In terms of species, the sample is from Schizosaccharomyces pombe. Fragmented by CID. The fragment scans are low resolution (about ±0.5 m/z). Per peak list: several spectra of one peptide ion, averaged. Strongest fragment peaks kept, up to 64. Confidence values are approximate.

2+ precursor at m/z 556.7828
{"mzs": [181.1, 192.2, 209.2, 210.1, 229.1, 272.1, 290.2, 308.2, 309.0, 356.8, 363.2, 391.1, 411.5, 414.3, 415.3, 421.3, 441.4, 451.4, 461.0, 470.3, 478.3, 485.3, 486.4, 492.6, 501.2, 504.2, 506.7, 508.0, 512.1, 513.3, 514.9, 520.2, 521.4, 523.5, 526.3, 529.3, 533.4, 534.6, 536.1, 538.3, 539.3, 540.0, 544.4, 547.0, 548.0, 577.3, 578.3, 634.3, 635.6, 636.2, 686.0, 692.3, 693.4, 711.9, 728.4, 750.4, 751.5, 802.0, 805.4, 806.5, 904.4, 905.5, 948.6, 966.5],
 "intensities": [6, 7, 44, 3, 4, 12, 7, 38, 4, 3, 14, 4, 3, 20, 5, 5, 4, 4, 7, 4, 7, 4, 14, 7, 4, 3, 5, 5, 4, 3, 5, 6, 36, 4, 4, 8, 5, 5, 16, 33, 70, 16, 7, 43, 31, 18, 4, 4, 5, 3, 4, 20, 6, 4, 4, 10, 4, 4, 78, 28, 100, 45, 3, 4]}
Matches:
#1 AHVLDVDSEK [0.99]
Mods: none
Cleavages seen: 8 of 9
Species: Schizosaccharomyces pombe
Residues whose order the peaks leave open: S8-E9
Annotation: {"a2+": 181.1, "b2+": 209.2, "b3-H2O+": 290.2, "b3+": 308.2, "y3+": 363.2, "b4+": 421.3, "y4+": 478.3, "y9++": 521.4, "b5+": 536.1, "y5+": 577.3, "y5+ isotope": 578.3, "y6+": 692.3, "y6+ isotope": 693.4, "b7+": 750.4, "b7+ isotope": 751.5, "y7+": 805.4, "y7+ isotope": 806.5, "y8+": 904.4, "y8+ isotope": 905.5, "b9+": 966.5}